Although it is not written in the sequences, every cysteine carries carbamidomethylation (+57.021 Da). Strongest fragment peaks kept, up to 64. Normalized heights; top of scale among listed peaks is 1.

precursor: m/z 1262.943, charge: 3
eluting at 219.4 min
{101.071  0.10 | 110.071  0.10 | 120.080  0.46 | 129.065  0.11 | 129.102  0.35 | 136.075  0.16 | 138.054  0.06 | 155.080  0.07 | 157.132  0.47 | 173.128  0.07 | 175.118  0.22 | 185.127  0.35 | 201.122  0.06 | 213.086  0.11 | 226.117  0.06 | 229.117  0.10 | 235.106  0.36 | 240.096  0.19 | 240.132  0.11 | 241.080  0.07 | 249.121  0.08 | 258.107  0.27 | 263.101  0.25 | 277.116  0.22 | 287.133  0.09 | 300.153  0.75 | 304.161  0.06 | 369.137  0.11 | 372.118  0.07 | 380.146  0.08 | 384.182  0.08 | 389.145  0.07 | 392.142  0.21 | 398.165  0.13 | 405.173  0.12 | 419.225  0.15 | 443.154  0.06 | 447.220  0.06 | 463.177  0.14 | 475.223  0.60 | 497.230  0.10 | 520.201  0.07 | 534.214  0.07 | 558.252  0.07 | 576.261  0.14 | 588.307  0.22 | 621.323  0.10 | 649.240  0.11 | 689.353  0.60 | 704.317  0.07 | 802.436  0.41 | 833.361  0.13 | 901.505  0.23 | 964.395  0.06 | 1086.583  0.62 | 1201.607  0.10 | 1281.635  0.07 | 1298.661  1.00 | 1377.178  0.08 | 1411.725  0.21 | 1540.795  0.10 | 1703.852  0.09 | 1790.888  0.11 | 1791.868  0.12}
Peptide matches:
* ALDFEQEMATAASSSSLEKSYELPDGQVITIGNER: 0.99
Molecular formula: C161H256N42O61S; Share of listed intensity explained: 83%; Observed mass: 3785.807 Da
Peaks accounted for: 101.071 is imm Q, 120.080 is imm F, 136.075 is imm Y, 157.132 is a_2, 173.128 is int SL-28, 175.118 is y_1, 185.127 is b_2, 201.122 is int SL, 213.086 is int PD, 229.117 is int LD, 235.106 is int DF-28, 240.096 is int EQ-18, 249.121 is int FE-28, 258.107 is int EQ, 263.101 is int DF, 277.116 is int FE, 287.133 is y_2-17, 300.153 is b_3, 304.161 is y_2, 389.145 is int QEM, 392.142 is int DFE, 398.165 is int PDGQ, 405.173 is int FEQ, 419.225 is a_4, 447.220 is b_4, 475.223 is y_4, 497.230 is int PDGQV, 520.201 is int DFEQ, 534.214 is int FEQE, 558.252 is b_5-18, 576.261 is b_5, 588.307 is y_5, 689.353 is y_6, 704.317 is b_6, 802.436 is y_7, 833.361 is b_7, 901.505 is y_8, 964.395 is b_8, 1086.583 is y_10, 1201.607 is y_11, 1281.635 is y_12-17, 1298.661 is y_12, 1540.795 is y_14, 1703.852 is y_15, 1790.888 is y_16

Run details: Sample species: Homo sapiens. Conditions of this sample: material: peripheral blood mononuclear cells; treatment: inflammatory stimulation plus dexamethasone; extract: cytoplasmic proteins. Fragmentation | HCD.